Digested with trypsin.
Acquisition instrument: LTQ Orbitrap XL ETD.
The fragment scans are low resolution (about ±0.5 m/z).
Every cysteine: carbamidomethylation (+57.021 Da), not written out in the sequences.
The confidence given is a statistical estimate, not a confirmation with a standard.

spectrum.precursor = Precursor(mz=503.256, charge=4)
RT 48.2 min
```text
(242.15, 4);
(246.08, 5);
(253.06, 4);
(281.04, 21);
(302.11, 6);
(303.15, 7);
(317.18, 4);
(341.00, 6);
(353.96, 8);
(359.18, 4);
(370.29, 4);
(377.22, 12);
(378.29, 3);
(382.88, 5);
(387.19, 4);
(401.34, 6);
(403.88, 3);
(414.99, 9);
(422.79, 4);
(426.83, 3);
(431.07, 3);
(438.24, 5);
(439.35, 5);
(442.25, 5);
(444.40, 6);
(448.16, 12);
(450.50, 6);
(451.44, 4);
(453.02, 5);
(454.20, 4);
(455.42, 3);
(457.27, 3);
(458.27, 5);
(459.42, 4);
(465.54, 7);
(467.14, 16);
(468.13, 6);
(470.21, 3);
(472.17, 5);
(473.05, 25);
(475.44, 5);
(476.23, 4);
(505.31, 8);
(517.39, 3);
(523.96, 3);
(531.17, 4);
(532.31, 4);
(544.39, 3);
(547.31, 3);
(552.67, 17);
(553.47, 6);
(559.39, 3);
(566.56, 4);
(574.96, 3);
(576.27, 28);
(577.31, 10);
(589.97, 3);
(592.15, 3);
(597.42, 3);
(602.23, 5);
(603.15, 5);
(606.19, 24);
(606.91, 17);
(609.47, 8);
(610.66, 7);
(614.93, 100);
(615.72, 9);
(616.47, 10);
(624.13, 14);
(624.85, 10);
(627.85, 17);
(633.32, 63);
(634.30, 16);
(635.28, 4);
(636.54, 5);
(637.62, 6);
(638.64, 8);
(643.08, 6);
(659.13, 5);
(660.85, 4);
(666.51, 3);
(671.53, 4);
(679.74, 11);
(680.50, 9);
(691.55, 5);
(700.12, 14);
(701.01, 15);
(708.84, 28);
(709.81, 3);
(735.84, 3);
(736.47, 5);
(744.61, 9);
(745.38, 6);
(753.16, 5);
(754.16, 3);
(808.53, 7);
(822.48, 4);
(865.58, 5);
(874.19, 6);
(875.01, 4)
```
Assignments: 246.08 y2, 377.22 y3, 378.29 y3 isotope, 467.14 b4-H2O, 468.13 b4-H2O isotope, 505.31 y4, 576.27 y5, 577.31 y5 isotope, 614.93 b10-H2O 2+, 624.13 b10 2+, 627.85 y16 3+, 633.32 y6, 634.30 y6 isotope, 708.84 b12-H2O 2+
Peptide: EIELKDKFENMGAQMVK
Match probability: 99%
Mods: none | Chemical formula: C87H144N22O28S2 | Theoretical neutral mass: 2008.9962 Da | Bond coverage: 7 of 16